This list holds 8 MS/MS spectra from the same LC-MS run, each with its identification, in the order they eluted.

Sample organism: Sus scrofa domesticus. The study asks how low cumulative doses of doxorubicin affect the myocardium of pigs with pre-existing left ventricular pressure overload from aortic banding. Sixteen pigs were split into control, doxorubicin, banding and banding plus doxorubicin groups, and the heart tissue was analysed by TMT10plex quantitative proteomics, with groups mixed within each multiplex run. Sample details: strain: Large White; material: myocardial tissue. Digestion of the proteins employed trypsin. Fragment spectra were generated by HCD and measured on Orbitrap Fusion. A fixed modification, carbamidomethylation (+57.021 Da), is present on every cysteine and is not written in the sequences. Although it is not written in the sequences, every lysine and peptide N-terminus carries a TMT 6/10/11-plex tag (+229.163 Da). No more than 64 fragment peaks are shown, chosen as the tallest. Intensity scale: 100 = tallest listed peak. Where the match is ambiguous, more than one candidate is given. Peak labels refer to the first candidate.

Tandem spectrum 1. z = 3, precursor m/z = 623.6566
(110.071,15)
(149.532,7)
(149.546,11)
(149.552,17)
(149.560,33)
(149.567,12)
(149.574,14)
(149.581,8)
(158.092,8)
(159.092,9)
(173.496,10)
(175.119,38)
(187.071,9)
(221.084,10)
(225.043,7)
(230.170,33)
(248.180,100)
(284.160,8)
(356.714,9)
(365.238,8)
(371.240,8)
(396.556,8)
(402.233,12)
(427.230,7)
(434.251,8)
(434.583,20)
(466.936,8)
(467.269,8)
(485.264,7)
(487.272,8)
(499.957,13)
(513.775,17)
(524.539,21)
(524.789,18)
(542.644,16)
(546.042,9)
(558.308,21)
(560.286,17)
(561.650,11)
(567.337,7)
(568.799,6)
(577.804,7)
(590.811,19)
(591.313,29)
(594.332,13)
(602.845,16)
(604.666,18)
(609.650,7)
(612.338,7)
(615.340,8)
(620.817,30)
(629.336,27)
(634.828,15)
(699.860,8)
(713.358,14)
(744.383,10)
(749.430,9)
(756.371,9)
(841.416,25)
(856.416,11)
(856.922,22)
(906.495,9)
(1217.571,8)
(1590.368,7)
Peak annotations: 158.092 [y_1-NH3], 159.092 [imm(W)], 175.119 [y_1], 230.170 [whole tag], 427.230 [y_4-NH3], 487.272 [b_2], 558.308 [b_3], 620.817 [b_8 2+], 629.336 [y_6], 713.358 [b_10 2+], 744.383 [b_4], 841.416 [y_8]
Proposed peptide: EQAWQRPDGQPATR (99%)

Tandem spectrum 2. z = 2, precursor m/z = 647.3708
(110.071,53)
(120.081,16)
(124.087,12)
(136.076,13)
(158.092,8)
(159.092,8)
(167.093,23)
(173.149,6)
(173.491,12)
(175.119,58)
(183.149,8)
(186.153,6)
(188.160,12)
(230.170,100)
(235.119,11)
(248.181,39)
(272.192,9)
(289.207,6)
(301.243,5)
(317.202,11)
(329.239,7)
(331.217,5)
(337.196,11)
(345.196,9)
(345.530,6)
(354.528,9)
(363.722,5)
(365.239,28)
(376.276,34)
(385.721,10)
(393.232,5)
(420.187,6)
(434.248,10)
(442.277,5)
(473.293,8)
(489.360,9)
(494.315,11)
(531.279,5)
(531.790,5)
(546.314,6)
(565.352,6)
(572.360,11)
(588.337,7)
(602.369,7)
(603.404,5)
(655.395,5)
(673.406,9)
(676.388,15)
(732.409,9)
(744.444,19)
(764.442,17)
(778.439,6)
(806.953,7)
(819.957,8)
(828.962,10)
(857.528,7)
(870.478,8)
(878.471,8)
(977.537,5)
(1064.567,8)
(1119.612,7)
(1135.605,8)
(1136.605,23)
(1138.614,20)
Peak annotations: 120.081 [imm(F)], 158.092 [y_1-NH3], 175.119 [y_1], 230.170 [whole tag], 289.207 [a_1], 317.202 [b_1], 420.187 [y_3-NH3], 473.293 [b_3], 572.360 [b_4], 655.395 [b_5-H2O], 673.406 [b_5], 744.444 [b_6], 857.528 [b_7], 878.471 [y_8], 977.537 [y_9], 1119.612 [b_9]
Proposed peptide: SVGVTALFDR (99%)

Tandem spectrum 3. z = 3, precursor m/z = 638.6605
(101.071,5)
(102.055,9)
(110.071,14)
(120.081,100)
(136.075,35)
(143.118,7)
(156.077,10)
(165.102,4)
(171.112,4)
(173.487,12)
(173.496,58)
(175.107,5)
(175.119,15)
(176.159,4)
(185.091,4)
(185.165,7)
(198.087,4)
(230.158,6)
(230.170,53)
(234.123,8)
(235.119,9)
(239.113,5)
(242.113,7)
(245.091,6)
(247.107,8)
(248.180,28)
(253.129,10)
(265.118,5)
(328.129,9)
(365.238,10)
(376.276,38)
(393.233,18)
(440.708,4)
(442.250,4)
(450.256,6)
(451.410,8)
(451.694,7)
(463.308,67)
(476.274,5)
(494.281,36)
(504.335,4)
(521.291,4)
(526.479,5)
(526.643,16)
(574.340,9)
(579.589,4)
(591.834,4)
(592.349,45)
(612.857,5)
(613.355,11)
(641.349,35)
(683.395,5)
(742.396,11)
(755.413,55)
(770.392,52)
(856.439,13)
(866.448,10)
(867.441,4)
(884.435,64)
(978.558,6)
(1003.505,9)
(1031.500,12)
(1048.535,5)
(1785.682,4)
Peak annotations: 101.071 [imm(Q)], 102.055 [imm(E)], 120.081 [imm(F)], 136.075 [imm(Y)], 230.170 [whole tag], 365.238 [a_1], 376.276 [y_1], 393.233 [b_1], 463.308 [y_2], 476.274 [b_2-H2O], 494.281 [b_2], 574.340 [y_3-H2O], 592.349 [y_3], 613.355 [a_3], 641.349 [b_3], 742.396 [a_4], 755.413 [y_4], 770.392 [b_4], 856.439 [a_5], 866.448 [y_5-NH3], 884.435 [b_5], 1003.505 [a_6], 1031.500 [b_6]
Proposed peptide: YTFENFQYESK (99%)

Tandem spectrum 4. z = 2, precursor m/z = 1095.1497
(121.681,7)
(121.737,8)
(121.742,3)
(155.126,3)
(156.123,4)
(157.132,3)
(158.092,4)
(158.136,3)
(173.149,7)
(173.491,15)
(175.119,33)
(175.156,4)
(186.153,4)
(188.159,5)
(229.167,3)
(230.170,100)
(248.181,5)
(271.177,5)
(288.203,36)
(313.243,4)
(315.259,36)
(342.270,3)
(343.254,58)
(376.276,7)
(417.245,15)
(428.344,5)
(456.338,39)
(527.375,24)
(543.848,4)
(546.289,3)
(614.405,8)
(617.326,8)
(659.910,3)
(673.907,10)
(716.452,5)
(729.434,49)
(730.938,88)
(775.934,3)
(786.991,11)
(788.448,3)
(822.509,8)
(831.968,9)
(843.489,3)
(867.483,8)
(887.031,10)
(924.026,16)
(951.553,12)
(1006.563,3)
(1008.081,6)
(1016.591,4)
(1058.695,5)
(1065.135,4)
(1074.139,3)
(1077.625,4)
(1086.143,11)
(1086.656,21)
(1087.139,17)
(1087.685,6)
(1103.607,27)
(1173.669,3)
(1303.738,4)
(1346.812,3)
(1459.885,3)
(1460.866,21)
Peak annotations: 158.092 [y_1-NH3], 175.119 [y_1], 230.170 [whole tag], 271.177 [y_2-NH3], 288.203 [y_2], 315.259 [a_1], 343.254 [b_1], 417.245 [y_3], 428.344 [a_2], 456.338 [b_2], 527.375 [b_3], 546.289 [y_4], 614.405 [b_4], 617.326 [y_5], 673.907 [b_8 2+], 729.434 [b_5], 730.938 [y_10 2+], 786.991 [b_10 2+], 788.448 [y_11 2+], 822.509 [b_11 2+], 831.968 [y_12 2+], 843.489 [y_7], 867.483 [y_13 2+], 887.031 [b_12 2+], 924.026 [y_14 2+], 951.553 [b_13 2+], 1006.563 [y_8], 1086.143 [precursor-H2O 2+], 1103.607 [y_9], 1346.812 [b_8], 1459.885 [b_9], 1460.866 [y_10]
Proposed peptide: ILASDKPYILAEELR (99%)
Organism: Sus scrofa

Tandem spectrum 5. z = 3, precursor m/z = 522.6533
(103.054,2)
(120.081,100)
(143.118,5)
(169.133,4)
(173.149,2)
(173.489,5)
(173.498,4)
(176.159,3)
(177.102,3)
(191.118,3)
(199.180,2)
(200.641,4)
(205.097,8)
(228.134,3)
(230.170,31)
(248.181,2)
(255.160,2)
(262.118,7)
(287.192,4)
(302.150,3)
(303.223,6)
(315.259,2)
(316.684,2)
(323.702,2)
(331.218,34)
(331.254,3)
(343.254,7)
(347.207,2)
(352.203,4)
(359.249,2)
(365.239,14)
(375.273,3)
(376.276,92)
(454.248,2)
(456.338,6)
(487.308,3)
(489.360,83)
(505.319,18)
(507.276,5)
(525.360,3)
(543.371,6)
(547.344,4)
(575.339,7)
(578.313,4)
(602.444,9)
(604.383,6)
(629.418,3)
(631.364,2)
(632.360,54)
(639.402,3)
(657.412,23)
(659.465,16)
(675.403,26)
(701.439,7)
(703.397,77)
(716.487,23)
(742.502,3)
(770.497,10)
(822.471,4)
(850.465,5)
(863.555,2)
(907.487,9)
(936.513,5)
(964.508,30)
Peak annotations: 120.081 [imm(F)], 177.102 [int FG-CO], 205.097 [int FG], 228.134 [int GGL], 230.170 [whole tag], 262.118 [int FGG], 302.150 [int PFG], 303.223 [a_1], 331.218 [b_1], 359.249 [y_1-NH3], 376.276 [y_1], 489.360 [y_2], 547.344 [a_3], 575.339 [b_3], 602.444 [y_3], 632.360 [b_4], 659.465 [y_4], 675.403 [a_5], 703.397 [b_5], 716.487 [y_5], 822.471 [a_6], 850.465 [b_6], 863.555 [y_6], 907.487 [b_7], 936.513 [a_8], 964.508 [b_8]
Proposed peptide: TPFGAFGGLLK (99%)
Organism: Sus scrofa

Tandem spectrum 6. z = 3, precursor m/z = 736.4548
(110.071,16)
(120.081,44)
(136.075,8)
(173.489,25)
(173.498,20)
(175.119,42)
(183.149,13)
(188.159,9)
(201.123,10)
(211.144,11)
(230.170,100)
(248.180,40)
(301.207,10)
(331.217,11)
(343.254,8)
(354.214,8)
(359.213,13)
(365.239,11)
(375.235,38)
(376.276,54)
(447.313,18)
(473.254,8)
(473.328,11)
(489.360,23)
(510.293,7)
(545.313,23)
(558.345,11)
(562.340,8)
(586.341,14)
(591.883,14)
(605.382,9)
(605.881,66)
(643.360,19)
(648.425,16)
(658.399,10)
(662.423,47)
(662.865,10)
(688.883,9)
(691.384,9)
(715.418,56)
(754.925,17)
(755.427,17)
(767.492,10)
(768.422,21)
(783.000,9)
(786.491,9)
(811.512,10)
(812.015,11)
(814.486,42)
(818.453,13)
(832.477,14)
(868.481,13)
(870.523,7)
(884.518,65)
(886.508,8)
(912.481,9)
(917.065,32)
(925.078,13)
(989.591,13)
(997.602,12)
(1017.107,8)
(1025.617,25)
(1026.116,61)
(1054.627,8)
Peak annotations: 175.119 [y_1], 230.170 [whole tag], 331.217 [a_1], 359.213 [b_1], 375.235 [y_3], 473.254 [b_3], 510.293 [int PLLAD], 558.345 [a_4], 586.341 [b_4], 605.881 [b_8 2+], 643.360 [b_5], 662.423 [b_9 2+], 767.492 [b_11 2+], 783.000 [y_12 2+], 811.512 [y_13 2+], 812.015 [y_13 2+ isotope], 884.518 [y_8], 917.065 [b_14 2+], 925.078 [y_16 2+], 997.602 [y_9]
Proposed peptide: EGGLGPLKIPLLADVTR (99%)

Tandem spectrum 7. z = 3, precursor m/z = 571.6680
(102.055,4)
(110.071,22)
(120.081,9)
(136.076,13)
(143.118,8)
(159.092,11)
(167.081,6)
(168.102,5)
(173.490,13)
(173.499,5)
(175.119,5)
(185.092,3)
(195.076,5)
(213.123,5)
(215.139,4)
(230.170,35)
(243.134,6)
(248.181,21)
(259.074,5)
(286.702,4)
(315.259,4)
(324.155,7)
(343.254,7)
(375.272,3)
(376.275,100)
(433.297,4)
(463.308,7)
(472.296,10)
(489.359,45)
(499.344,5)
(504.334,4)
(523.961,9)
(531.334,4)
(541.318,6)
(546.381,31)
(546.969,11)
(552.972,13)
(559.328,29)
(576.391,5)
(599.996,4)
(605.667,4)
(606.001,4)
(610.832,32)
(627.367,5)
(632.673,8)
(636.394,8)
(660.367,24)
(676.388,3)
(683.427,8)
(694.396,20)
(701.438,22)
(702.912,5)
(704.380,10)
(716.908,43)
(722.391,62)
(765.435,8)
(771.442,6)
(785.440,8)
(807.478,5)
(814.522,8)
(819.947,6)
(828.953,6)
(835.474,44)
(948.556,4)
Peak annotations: 102.055 [imm(E)], 136.076 [imm(Y)], 215.139 [int IE-CO], 230.170 [whole tag], 243.134 [int IE], 315.259 [a_1], 343.254 [b_1], 376.275 [y_1], 472.296 [b_2], 489.359 [y_2], 531.334 [a_3], 541.318 [b_3-H2O], 559.328 [b_3], 636.394 [y_3], 694.396 [a_4], 701.438 [y_4-CH4SO], 704.380 [b_4-H2O], 722.391 [b_4], 765.435 [y_4], 807.478 [a_5], 814.522 [y_5-CH4SO], 835.474 [b_5], 948.556 [b_6]
Proposed peptide: IESYIIEM[+15.9949]LK (99%)

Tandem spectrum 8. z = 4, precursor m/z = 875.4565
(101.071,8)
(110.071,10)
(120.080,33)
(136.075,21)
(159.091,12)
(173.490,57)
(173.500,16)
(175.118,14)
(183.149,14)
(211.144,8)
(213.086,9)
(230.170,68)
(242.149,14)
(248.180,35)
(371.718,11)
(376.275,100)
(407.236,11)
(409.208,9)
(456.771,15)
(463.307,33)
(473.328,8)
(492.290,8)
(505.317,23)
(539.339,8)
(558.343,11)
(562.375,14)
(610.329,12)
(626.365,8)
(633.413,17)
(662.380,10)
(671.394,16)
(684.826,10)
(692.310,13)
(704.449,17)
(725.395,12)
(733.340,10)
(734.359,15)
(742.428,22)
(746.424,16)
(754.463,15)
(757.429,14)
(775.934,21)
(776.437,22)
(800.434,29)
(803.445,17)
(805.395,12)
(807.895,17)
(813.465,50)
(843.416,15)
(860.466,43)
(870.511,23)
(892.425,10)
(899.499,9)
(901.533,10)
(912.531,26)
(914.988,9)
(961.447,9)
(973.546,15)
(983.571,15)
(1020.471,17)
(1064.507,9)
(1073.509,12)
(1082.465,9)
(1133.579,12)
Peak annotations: 101.071 [imm(Q)], 230.170 [whole tag], 242.149 [int AAV], 376.275 [y_1], 505.317 [y_2], 671.394 [b_5], 742.428 [b_6], 746.424 [y_5], 803.445 [y_6], 813.465 [b_7], 860.466 [y_7], 912.531 [b_8], 973.546 [y_8], 983.571 [b_9]
Proposed peptide: LAAEGAAVAACDLDGAAAQETVQLLGGPGSEK (90%)